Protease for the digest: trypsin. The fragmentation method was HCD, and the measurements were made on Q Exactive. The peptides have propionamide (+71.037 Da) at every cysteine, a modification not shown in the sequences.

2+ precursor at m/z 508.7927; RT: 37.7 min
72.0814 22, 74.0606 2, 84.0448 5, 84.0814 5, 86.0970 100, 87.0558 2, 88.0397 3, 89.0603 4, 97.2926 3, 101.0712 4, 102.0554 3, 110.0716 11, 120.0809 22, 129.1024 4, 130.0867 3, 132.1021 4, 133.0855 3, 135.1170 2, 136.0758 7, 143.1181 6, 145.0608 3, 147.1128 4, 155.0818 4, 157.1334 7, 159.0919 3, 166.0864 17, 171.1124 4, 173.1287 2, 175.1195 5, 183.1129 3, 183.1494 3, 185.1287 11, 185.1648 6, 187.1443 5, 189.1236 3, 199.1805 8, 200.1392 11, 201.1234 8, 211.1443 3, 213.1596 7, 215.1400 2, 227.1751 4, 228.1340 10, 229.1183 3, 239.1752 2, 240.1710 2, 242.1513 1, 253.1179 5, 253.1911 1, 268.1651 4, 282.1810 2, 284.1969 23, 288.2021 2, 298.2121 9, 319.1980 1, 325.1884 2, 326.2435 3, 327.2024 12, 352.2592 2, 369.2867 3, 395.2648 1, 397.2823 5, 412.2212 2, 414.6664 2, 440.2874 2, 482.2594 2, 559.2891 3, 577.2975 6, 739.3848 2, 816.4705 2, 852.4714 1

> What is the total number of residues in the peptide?
The peptide is 10 residues long.

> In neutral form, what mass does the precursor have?
1015.571 Da, found by subtracting 1.00728 from the m/z and multiplying the difference by 2.

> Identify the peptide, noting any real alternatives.
NLVLPGIGSF
Match probability: 98%

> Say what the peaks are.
{"Imm-V": 72.0814, "Imm-L/I": 86.0970, "a1": 87.0558, "Imm-F": 120.0809, "int. GI-CO": 143.1181, "int. GS": 145.0608, "int. PG": 155.0818, "y1": 166.0864, "int. GI": 171.1124, "int. LP-CO": 183.1494, "int. LV-CO": 185.1648, "a2": 200.1392, "int. LP": 211.1443, "int. LV": 213.1596, "b2": 228.1340, "y2": 253.1179, "int. LPG": 268.1651, "int. PGIG": 325.1884, "int. LVL": 326.2435, "b3": 327.2024, "int. PGIGS": 412.2212, "b4": 440.2874, "y6-H2O": 559.2891, "y6": 577.2975}

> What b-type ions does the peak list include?
b2, b3 and b4.

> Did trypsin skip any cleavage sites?
Missed cleavages: none.

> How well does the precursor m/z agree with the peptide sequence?
The calculated value is m/z 508.7924, and the resulting error is +0.6 ppm.

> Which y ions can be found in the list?
y1, y2 and y6.